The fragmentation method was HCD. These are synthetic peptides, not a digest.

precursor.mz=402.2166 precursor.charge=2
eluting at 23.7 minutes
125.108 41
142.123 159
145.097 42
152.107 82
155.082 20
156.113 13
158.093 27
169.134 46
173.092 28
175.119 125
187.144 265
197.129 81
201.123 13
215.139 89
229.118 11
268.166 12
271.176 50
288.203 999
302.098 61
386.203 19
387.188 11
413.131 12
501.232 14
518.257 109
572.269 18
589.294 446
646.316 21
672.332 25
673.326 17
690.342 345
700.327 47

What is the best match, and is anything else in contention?
LTADDLR
P(correct): 99%

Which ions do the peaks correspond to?
int TA-CO = 145.097, int TA-H2O = 155.082, y1-NH3+ = 158.093, int TA = 173.092, y1+ = 175.119, a2+ = 187.144, b2-H2O+ = 197.129, int DL-CO = 201.123, b2+ = 215.139, int DL = 229.118, b3-H2O+ = 268.166, y2-NH3+ = 271.176, y2+ = 288.203, int ADD = 302.098, y3-NH3+ = 386.203, y4-NH3+ = 501.232, y4+ = 518.257, y5-NH3+ = 572.269, y5+ = 589.294, y6-H2O+ = 672.332, y6+ = 690.342

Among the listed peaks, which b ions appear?
b2.

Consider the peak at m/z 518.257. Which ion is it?
The ion at m/z 518.257 is y4+, corresponding to the last 4 residues (DDLR), charge 1+.